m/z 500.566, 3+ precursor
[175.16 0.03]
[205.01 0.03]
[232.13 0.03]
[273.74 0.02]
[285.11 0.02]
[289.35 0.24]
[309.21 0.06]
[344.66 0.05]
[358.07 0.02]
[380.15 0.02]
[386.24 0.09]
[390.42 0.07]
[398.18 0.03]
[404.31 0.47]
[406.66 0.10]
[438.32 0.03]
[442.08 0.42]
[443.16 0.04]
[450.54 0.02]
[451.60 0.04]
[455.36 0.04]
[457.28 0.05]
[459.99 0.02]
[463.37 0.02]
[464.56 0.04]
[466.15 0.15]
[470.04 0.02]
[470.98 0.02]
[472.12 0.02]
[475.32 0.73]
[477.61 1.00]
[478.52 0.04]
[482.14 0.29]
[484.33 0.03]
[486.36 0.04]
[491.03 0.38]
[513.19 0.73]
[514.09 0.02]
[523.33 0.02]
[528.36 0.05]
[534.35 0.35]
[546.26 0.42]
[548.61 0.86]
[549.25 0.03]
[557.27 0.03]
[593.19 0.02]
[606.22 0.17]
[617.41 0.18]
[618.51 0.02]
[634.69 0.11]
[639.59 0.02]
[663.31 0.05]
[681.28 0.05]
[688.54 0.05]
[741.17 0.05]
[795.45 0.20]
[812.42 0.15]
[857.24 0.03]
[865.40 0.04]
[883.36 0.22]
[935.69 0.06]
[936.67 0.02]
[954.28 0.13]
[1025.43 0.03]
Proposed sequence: GPGGESGGAAAAAAADGGR
Estimated confidence: 0.55
Other candidates: GPGGDSGAAAAAAAADGGR (confidence 0.35)
The fragments do not clearly separate these candidates.
Observed mass: 1498.676 Da
Fragment assignments for the leading candidate: 175.16 (y1); 232.13 (y2); 273.74 (y6(2+)); 289.35 (y3); 309.21 (y7(2+)); 386.24 (y4-H2O); 398.18 (b5); 404.31 (y4); 406.66 (b11(2+)); 442.08 (b12(2+)); 475.32 (y5); 477.61 (b13(2+)); 513.19 (b14(2+)); 528.36 (y6-H2O); 546.26 (y6); 548.61 (b15(2+)); 606.22 (b16(2+)); 617.41 (y7); 618.51 (y7 M+1); 634.69 (b17(2+)); 688.54 (y8); 812.42 (b11); 865.40 (b12-H2O); 883.36 (b12); 954.28 (b13); 1025.43 (b14)

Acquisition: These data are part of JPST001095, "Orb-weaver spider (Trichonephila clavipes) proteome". Species of origin: Trichonephila clavipes. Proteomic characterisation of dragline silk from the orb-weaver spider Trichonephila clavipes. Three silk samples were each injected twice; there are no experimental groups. Sample details: material: dragline silk. Digestion was done with trypsin. Acquisition was done on LTQ Orbitrap. The fragment scans are low resolution (about ±0.5 m/z).